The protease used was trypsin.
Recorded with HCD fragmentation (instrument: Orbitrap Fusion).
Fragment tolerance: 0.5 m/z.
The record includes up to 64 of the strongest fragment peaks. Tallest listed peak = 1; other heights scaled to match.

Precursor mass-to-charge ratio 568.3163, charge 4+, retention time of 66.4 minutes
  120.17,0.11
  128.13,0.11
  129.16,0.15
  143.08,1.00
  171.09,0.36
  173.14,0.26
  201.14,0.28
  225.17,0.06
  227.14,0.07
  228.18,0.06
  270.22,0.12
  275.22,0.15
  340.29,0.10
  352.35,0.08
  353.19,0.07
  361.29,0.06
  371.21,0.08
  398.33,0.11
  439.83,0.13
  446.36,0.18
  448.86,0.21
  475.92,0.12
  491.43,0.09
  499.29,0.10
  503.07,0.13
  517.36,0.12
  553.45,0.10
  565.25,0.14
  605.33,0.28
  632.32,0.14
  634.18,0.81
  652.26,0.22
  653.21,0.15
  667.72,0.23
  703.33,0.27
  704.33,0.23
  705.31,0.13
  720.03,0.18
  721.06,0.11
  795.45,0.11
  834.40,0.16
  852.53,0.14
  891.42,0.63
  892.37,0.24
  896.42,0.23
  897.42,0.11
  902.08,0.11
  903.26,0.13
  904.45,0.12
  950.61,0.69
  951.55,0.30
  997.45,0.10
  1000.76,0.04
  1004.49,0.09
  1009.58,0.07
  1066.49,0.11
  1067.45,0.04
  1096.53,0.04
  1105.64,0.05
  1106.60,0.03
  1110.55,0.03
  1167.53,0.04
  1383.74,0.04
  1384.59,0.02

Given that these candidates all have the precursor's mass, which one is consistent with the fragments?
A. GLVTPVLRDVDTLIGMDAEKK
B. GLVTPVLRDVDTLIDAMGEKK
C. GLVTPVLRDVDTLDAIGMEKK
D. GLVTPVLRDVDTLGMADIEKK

D

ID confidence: 0.99
Annotated peaks:
275.22	y2
517.36	y4
632.32	y5
703.33	y6
352.35	y6++
834.40	y7
891.42	y8
446.36	y8++
1004.49	y9
1105.64	y10
553.45	y10++
852.53	y15++
902.08	y16++
950.61	y17++
667.72	y18+++
171.09	b2
270.22	b3
371.21	b4
499.29	y4-H2O
143.08	a2
634.18	y17+++ or b12++
892.37	y8 13C
1106.60	y10 13C